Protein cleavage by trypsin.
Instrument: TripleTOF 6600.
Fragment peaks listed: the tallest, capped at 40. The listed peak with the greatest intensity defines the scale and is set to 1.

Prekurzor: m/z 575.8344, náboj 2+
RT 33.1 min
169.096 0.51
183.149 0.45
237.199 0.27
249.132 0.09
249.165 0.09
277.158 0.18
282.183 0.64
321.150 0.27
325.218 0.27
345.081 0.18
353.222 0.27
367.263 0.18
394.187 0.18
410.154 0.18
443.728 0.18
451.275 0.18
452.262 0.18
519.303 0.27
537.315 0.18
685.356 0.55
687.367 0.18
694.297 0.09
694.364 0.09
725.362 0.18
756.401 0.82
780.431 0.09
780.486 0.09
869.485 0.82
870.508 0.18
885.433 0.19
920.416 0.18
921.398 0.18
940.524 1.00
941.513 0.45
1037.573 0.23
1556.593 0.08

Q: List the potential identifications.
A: LPAIAAYIYR
Match confidence: 99%

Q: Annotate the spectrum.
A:
451.275  y(3)
685.356  y(5)
756.401  y(6)
869.485  y(7)
940.524  y(8)
1037.573  y(9)
519.303  y(9)++
282.183  b(3)
321.150  y(2)-NH3
183.149  a(2)
169.096  int PA

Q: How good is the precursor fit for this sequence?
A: m/z (calc) = 575.8346; error = -0.3 ppm.